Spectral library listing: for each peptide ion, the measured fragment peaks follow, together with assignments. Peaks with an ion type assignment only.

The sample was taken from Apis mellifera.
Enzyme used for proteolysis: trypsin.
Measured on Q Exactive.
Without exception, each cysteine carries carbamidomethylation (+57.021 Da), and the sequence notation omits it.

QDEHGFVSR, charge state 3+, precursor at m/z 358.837
110.072 100 imm(H)
112.087 10 imm(R-NH3)
120.081 65 imm(F)
158.092 33 y1-NH3
175.119 96 y1
226.082 9 b2-H2O
245.124 17 y2-NH3
246.596 11 b4-H2O++
262.151 76 y2
306.119 13 int(EHG-H2O)
324.129 14 int(EHG)
343.207 4 y3-H2O
344.195 3 y3-NH3
355.124 4 b3-H2O
361.219 53 y3
493.168 18 b4-NH3
508.288 19 y4
547.301 4 y5-H2O
550.190 37 b5-NH3
565.309 99 y5
702.365 24 y6
Match confidence: 99%

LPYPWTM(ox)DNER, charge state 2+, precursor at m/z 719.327
136.076 56 imm(Y)
175.119 42 y1
183.149 33 a2
211.144 36 b2
374.209 6 b3
418.201 5 y3
533.229 9 y4
717.317 14 y6-CH4SO
781.311 14 y6
903.396 13 y7-CH4SO
1000.445 100 y8-CH4SO
1064.436 33 y8
Match confidence: 99%

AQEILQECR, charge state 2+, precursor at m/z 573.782
133.043 2 imm(C(cam))
158.092 4 y1-NH3
175.119 12 y1
183.077 21 b2-NH3
199.180 9 int(IL-CO)
200.103 33 b2
215.139 5 int(EI-CO)
227.175 5 int(IL)
242.150 2 int(LQ)
243.135 2 int(EI)
258.109 22 int(QE)
312.119 6 b3-NH3
318.124 5 y2-NH3
329.146 20 b3
335.149 16 y2
447.165 2 y3-NH3
464.192 12 y3
592.249 27 y4
688.304 2 y5-NH3
705.334 68 y5
818.419 48 y6
929.453 6 y7-H2O
930.432 5 y7-NH3
947.461 100 y7
Match confidence: 99%

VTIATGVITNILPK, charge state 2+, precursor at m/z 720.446
130.086 24 y1-NH3
147.113 65 y1
173.128 46 a2
183.112 23 b2-H2O
201.123 76 b2
212.104 12 int(ATG-H2O)
230.115 14 int(ATG)
244.166 94 y2
258.144 13 int(TGV)
286.177 10 int(TIA)
296.197 100 b3-H2O
314.207 13 b3
357.249 17 y3
442.265 22 int(ITNI)
685.416 26 y6
798.497 56 y7
954.593 52 y9
1055.634 55 y10
1126.683 31 y11
Match confidence: 99%